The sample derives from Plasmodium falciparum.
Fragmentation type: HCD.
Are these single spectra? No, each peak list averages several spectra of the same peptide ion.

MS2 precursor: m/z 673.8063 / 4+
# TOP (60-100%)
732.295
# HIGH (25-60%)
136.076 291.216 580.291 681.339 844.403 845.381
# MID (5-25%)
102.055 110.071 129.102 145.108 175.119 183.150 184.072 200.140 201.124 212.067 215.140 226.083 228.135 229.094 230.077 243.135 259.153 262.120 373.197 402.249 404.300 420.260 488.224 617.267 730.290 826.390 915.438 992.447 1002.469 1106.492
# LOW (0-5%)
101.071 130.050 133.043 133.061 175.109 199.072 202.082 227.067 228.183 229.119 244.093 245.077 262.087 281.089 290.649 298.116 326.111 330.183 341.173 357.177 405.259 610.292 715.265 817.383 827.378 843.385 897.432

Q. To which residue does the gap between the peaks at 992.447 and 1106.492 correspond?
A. Taking the difference yields 114.045, in agreement with asparagine (N), residue mass 114.043.

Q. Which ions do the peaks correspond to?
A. 102.055 (imm E), 133.043 (imm C(cam)), 136.076 (imm Y), 145.108 (tag ion), 184.072 (internal NS-H2O), 200.140 (internal NL-CO), 201.124 (internal DI-CO), 202.082 (internal NS), 215.140 (internal LE-CO), 226.083 (internal EN-H2O), 227.067 (internal DE-H2O), 228.135 (internal NL), 229.094 (internal NN), 229.119 (internal DI), 230.077 (internal ND), 243.135 (internal LE), 244.093 (internal EN), 245.077 (internal DE), 259.153 (b1), 262.087 (internal TC[Carbamidomethyl]), 262.120 (internal FN), 290.649 (y3++), 291.216 (y1), 341.173 (y4++), 357.177 (internal NLE), 373.197 (b2), 402.249 (y2-H2O), 420.260 (y2), 488.224 (b3), 580.291 (y3), 617.267 (b4), 681.339 (y4), 715.265 (b5-NH3), 732.295 (b5), 817.383 (a6), 826.390 (y5-H2O), 844.403 (y5), 845.381 (b6), 897.432 (y6-H2O), 915.438 (y6), 992.447 (b7), 1002.469 (y7), 1106.492 (b8)

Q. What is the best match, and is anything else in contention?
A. [iTRAQ4plex]-NNDEDIFNLENNNSAYTC[Carbamidomethyl]EK[iTRAQ4plex], 99%

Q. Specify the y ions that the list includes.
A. y1, y2, y3, y4, y5, y6 and y7.

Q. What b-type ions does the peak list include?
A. b1, b2, b3, b4, b5, b6, b7 and b8.

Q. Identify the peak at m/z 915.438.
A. The peak at m/z 915.438 belongs to y6, i.e. the last 6 residues (AYTCEK), charge 1+.